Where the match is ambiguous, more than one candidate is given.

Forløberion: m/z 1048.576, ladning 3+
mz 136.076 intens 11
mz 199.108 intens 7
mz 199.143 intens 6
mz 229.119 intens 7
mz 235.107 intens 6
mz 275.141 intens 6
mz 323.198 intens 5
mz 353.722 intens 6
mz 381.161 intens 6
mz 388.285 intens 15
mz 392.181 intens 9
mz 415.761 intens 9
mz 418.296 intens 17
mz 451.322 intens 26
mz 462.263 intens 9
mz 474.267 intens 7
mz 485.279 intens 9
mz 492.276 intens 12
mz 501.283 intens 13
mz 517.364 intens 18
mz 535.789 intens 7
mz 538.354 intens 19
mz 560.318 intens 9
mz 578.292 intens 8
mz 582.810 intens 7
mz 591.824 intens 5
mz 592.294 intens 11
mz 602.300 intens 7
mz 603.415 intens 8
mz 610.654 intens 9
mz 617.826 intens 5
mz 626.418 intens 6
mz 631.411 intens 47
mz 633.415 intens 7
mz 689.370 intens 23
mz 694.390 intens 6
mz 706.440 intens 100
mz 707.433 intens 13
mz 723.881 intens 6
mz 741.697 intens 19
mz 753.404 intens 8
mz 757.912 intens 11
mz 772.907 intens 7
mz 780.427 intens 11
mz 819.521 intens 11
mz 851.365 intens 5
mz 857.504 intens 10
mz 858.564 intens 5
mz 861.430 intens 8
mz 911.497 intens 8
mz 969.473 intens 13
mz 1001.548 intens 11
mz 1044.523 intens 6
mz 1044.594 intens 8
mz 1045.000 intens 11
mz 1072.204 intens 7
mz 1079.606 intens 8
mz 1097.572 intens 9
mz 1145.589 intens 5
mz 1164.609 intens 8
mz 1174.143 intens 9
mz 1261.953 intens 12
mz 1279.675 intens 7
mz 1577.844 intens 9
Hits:
#1 [TMTpro]-LVNPESGYNVSLLYDLENLPASK[TMTpro] (confident)
Matched intensity: 44%
Cleavages seen: 11 of 22
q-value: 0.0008
From protein: Actin-related protein 2/3 complex subunit 2 (ARPC2, O15144)
Organism: Homo sapiens
Measured neutral mass: 3142.706 Da
Peptide ends: one end was not made by the enzyme
Order not shown by the fragments: P4-E5, S6-G7, N9-L12, L13-N18, P20-A21
Marked peaks:
ion	m/z
y1+ +K[TMTpro]	451.32
y2+ +S	538.35
y4+ +PA	706.44
y4++	353.72
y5+ +L	819.52
b1+ +[TMTpro]-L	418.30
b2+ +V	517.36
b3+ +N	631.41
b5+ +PE	857.50
b7+ +SG	1001.55
b8+ +Y	1164.61
b12+	1577.84
y7-H2O+	1044.59
a3+	603.42
int DL	229.12
int LYD	392.18
immonium Y	136.08

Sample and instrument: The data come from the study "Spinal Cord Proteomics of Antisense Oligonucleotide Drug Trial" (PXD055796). Sample: Homo sapiens. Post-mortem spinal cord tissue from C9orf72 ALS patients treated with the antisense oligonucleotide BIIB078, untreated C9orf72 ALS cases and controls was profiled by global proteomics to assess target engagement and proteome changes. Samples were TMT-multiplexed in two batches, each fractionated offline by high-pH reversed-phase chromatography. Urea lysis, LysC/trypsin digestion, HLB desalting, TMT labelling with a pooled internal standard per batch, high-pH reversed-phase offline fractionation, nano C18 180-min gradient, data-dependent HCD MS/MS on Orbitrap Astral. enzyme=trypsin. Recorded with HCD fragmentation (instrument: Orbitrap Astral).